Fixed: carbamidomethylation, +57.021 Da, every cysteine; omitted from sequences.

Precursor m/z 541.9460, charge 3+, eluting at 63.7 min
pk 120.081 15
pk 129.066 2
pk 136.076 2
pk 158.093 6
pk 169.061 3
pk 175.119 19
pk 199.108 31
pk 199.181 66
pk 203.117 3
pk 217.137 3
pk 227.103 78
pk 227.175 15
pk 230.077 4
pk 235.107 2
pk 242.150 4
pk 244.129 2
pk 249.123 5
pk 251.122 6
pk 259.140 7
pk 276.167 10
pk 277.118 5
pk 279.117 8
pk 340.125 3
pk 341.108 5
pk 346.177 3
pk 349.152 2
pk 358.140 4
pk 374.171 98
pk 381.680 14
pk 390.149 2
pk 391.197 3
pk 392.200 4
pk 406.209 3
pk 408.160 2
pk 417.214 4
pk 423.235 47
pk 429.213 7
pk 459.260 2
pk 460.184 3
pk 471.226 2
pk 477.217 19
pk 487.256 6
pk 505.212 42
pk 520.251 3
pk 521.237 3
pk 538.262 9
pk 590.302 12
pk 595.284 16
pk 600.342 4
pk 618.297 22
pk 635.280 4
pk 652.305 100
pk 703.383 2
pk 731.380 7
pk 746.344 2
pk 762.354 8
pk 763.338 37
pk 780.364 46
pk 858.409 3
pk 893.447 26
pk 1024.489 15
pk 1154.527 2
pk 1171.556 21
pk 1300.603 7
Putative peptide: IIPEFMIQGGDFTR (confidence 0.99)
PTMs: none
Precursor error: +2.2 ppm
Share of listed intensity explained: 90%
Backbone bonds with an ion: 12 of 13
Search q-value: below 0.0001
Residues whose order the peaks leave open: none
Peak labels: 120.08 = immonium F | 158.09 = y1-NH3 | 175.12 = y1 | 199.11 = PE-CO internal | 199.18 = a2 | 203.12 = y3-H2O^2 | 227.10 = PE internal | 227.18 = b2 | 230.08 = GGD internal | 242.15 = IQ internal | 249.12 = FT internal | 251.12 = FM-CO internal | 259.14 = y2-NH3 | 276.17 = y2 | 277.12 = EF internal | 279.12 = FM internal | 374.17 = PEF internal | 381.68 = y7-H2O^2 | 390.15 = EFM-H2O internal | 392.20 = FMI internal | 406.21 = y3-NH3 | 408.16 = EFM internal | 423.24 = y3 | 487.26 = IPEF internal | 505.21 = PEFM internal | 520.25 = y4-H2O | 521.24 = y4-NH3 | 538.26 = y4 | 595.28 = y5 | 600.34 = b5 | 618.30 = PEFMI internal | 635.28 = y6-NH3 | 652.31 = y6 | 703.38 = a6 | 731.38 = b6 | 762.35 = y7-H2O | 763.34 = y7-NH3 | 780.36 = y7 | 893.45 = y8 | 1024.49 = y9 | 1154.53 = y10-NH3 | 1171.56 = y10 | 1300.60 = y11

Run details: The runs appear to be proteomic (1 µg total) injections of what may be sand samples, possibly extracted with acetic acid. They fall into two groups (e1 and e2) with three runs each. Protease: trypsin. Fragmented using HCD.